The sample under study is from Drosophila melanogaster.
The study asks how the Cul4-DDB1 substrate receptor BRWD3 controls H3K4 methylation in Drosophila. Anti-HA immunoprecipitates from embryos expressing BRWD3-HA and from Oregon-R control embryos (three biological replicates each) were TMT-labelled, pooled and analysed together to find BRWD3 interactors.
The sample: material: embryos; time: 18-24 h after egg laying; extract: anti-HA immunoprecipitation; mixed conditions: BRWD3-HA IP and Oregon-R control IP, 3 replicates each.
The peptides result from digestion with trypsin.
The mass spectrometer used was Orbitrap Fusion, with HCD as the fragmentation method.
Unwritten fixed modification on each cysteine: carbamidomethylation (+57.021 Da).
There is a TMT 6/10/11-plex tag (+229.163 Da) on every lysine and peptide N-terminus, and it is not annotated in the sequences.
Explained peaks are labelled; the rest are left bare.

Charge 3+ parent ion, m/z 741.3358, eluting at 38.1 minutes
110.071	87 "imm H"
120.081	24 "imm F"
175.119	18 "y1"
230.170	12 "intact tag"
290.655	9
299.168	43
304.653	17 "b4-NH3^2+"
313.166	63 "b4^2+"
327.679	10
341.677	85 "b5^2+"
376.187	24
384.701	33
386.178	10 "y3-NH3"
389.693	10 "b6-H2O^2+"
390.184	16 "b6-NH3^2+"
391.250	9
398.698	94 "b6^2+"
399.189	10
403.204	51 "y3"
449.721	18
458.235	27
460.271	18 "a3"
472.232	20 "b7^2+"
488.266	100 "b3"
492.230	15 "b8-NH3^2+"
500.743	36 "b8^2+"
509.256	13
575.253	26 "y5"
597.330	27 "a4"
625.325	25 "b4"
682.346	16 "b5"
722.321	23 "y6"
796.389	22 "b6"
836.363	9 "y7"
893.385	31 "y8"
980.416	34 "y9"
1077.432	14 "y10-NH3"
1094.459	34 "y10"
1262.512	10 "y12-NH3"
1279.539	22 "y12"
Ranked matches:
1. SGNHGNFGQNSGNFGDNNR: secure
Formula: C87[13C]4H133N32[15N]O33
Calculated mass: 2220.9848 Da
Mass error: +0.3 ppm
Bonds covered: 14 of 18
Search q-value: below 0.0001
Protein's organism: Drosophila melanogaster
Precursor neutral mass: 2220.986 Da
Order taken from the database: S1-N3, G15-D16